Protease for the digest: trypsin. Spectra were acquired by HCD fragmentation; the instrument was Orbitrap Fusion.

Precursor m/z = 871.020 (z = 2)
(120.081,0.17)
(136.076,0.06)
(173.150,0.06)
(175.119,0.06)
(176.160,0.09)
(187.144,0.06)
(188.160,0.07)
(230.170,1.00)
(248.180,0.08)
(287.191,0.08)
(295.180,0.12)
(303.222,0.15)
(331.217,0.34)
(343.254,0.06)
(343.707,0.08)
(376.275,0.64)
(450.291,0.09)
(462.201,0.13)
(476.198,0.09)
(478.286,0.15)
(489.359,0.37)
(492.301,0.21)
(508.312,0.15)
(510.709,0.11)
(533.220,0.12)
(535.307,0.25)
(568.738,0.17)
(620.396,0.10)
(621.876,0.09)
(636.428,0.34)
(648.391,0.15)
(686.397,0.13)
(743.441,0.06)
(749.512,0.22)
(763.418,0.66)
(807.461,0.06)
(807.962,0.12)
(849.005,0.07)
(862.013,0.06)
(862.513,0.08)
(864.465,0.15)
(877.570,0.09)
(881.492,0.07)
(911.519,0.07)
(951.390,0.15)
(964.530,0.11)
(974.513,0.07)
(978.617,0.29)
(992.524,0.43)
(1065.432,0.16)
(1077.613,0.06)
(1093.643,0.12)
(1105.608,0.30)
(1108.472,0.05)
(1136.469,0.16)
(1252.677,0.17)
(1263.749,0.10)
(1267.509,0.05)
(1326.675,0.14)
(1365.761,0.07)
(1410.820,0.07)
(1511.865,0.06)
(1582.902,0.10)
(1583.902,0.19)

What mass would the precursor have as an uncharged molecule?
The neutral mass is 1740.025 Da, from (m/z − 1.00728) × 2.

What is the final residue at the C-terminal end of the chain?
K, lysine.

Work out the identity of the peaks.
120.081 → F immonium
230.170 → whole tag
303.222 → a1+
331.217 → b1+
376.275 → y1+
450.291 → a2+
478.286 → b2+
489.359 → y2+
535.307 → b3+
620.396 → a4+
636.428 → y3+
648.391 → b4+
749.512 → y4+
763.418 → b5+
862.013 → prec-H2O++
862.513 → prec-H2O++ isotope
864.465 → b6+
877.570 → y5+
964.530 → a7+
974.513 → b7-H2O+
978.617 → y6+
992.524 → b7+
1077.613 → a8+
1093.643 → y7+
1105.608 → b8+
1252.677 → b9+
1263.749 → y9+
1365.761 → b10+
1410.820 → y10+

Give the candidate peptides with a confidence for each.
(+229.16)-TFGLDTQLFLK(+229.16) 99%

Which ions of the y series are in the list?
y1, y2, y3, y4, y5, y6, y7, y9 and y10.

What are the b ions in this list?
b1, b2, b3, b4, b5, b6, b7, b8, b9 and b10.

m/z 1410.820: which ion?
m/z 1410.820 is due to y10+, that is, the last 10 residues (FGLDTQLFLK), charge 1+.

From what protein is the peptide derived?
Nuclear pore complex protein Nup88 (mbo, Q9GYU8), residues 125 to 135.